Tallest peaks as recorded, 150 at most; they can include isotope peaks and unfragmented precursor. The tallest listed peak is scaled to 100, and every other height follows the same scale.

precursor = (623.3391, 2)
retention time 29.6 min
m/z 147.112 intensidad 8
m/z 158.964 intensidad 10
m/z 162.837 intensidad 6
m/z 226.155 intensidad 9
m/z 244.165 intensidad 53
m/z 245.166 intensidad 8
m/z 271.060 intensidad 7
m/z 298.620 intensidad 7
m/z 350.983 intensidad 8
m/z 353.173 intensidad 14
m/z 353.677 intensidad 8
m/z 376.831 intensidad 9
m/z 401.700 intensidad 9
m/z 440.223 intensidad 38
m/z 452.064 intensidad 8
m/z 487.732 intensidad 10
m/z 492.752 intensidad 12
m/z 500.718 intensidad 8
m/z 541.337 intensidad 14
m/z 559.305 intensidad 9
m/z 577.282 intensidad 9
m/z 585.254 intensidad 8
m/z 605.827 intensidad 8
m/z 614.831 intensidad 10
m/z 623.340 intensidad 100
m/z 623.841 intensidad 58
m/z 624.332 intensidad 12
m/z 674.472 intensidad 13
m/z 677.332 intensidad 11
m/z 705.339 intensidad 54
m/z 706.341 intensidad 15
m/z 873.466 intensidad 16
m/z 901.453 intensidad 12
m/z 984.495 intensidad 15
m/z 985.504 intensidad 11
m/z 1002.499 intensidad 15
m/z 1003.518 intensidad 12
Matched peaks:
m/z 147.112: y1
m/z 244.165: y2
m/z 541.337: y5
m/z 440.223: b4
m/z 577.282: b5
m/z 705.339: b6
m/z 353.173: b6^2
m/z 401.700: b7^2
m/z 901.453: b8
m/z 1002.499: b9
m/z 226.155: y2-H2O
m/z 984.495: b9-H2O
m/z 492.752: b9-H2O^2
m/z 873.466: a8
m/z 623.340: parent^2
m/z 245.166: y2 13C
m/z 353.677: b6^2 13C
m/z 623.841: parent^2 13C
m/z 706.341: b6 13C
m/z 985.504: b9-H2O 13C
Candidates, best first:
#1 RAPDHQPVTPK - confident, 99%
PTMs: none
Calculated mass: 1244.6626 Da
Error: +0.9 ppm
Share of listed intensity explained: 76%
Bond coverage: 7 of 10
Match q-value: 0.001
Organism: Rattus norvegicus
Precursor neutral mass: 1244.664 Da

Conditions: Species: Rattus norvegicus. Conditions of this sample: material: beta cell line (insulinoma cells); extract: anti-FLAG co-immunoprecipitate, on-bead tryptic digest. Proteins were proteolysed with trypsin. These are HCD spectra acquired on Q Exactive.